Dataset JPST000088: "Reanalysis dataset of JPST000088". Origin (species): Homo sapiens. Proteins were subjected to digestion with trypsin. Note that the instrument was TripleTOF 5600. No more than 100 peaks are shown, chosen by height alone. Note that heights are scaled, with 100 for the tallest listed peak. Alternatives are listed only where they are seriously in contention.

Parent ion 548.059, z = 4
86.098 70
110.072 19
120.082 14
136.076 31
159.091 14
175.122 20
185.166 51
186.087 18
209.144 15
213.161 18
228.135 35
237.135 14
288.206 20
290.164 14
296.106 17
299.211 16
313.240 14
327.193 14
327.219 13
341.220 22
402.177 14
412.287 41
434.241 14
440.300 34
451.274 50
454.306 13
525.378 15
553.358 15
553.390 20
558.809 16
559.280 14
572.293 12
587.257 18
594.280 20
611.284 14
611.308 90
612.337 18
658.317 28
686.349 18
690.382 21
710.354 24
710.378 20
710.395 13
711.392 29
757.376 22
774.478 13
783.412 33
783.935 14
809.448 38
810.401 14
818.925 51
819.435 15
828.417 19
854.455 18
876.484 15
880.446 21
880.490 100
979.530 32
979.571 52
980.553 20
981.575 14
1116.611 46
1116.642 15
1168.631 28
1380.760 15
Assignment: VIGGLLAGQTYHVAVVC(+57.02)YLR [99%]
Modifications: carbamidomethylation on C17
Molecular formula: C100H161N27O26S
Share of listed intensity explained: 55%
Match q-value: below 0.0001
Residues whose order the peaks leave open: V1-I2, G3-L5, G8-Y11
Ion assignments:
86.098: imm(L/I)
110.072: imm(H)
136.076: imm(Y)
175.122: y1
185.166: a2
186.087: int. GQ
213.161: b2
228.135: int. IGG
288.206: y2
341.220: int. IGGL
434.241: y3-NH3
440.300: b5
451.274: y3
558.809: y9^2
594.280: y4-NH3
611.308: y4
710.354: y5
783.412: y13^2
809.448: y6
810.401: y14-NH3^2
818.925: y14^2
880.490: y7
979.530: y8
1116.611: y9
1380.760: b14